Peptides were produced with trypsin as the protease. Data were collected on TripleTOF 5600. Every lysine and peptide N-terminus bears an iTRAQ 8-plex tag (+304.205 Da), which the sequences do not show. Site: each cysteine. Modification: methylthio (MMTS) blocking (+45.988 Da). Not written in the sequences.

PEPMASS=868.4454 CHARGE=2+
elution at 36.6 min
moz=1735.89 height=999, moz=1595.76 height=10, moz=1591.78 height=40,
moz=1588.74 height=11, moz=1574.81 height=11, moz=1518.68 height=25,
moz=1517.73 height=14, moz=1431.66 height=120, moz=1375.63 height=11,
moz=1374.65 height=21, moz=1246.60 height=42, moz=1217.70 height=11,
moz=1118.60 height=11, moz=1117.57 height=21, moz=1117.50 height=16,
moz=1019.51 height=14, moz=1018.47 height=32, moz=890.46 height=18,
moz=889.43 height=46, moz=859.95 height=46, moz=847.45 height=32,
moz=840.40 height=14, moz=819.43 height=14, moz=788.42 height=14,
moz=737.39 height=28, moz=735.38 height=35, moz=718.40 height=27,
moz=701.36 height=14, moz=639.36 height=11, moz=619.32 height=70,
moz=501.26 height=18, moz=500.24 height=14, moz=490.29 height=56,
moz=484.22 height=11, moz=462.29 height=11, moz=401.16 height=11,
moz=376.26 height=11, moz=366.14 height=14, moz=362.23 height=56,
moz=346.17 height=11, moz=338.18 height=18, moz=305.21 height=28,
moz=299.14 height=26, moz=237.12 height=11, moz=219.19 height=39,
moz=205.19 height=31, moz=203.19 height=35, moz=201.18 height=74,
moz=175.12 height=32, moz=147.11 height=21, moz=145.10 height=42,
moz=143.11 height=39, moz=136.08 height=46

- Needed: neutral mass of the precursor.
  1734.876 Da, from (m/z − 1.00728) × 2.

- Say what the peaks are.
  175.12 y1 +R, 338.18 y2 +Y, 701.36 y5 +VTY, 889.43 y7 +TS, 1018.47 y8 +E, 1117.57 y9 +V, 1246.60 y10 +E, 1374.65 y11 +Q, 362.23 b1 +G, 490.29 b2 +Q, 718.40 b4 +EV, 847.45 b5 +E, 484.22 y3-NH3, 462.29 a2, 1735.89 p, 136.08 Y immonium

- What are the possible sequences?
  GQEVETSVTYYR
Reliability: very high
Lower-ranked matches: none close

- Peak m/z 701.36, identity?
  The ion y5 accounts for m/z 701.36: the last 5 residues (VTYYR), charge 1+.